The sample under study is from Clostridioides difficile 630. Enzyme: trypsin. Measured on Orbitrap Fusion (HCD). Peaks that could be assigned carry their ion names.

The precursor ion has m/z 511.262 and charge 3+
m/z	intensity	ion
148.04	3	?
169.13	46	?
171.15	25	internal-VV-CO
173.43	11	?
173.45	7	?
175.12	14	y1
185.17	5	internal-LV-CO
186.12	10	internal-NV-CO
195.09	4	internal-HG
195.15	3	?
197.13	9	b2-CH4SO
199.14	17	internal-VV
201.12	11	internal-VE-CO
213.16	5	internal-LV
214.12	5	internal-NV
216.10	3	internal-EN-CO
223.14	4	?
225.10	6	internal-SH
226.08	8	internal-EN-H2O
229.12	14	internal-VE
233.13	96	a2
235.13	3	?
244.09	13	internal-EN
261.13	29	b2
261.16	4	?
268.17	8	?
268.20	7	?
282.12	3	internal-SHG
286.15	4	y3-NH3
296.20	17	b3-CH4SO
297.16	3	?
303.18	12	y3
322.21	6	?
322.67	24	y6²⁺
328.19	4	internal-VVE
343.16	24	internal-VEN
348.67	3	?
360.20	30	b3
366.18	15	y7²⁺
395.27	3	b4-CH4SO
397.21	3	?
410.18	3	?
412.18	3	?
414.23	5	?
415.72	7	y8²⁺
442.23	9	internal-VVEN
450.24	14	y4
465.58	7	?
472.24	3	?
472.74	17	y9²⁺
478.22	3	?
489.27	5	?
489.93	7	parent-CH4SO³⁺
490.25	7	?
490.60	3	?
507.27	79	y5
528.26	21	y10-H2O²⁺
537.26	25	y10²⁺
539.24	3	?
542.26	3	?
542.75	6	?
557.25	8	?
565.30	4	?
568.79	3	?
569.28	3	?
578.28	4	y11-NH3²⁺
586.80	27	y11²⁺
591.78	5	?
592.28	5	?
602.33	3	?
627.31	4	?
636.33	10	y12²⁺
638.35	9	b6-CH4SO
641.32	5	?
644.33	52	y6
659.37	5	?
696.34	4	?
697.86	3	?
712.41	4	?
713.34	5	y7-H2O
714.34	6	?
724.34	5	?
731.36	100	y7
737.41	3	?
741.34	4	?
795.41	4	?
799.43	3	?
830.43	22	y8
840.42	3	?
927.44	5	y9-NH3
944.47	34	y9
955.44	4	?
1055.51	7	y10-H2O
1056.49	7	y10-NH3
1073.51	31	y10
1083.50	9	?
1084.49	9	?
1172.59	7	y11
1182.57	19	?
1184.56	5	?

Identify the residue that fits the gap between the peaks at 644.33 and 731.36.
Gap of 87.03 observed, consistent with residue mass 87.03 for serine (S).

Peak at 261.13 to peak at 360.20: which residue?
A gap of 99.07 fits valine (V), residue mass 99.07.

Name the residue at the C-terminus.
Arginine (R).

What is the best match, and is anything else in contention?
M(+15.99)LVVENVSHGFGAR, probability 99%

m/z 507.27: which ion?
The ion observed at m/z 507.27 is y5. It represents the last 5 residues (GFGAR), charge 1+.

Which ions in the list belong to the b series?
b2 and b3.

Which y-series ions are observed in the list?
y1, y3, y4, y5, y6, y7, y8, y9, y10, y11 and y12.

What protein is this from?
ABC-type transport system, ATP-binding protein (CD630_07850, Q189Y0), residues 1 to 14.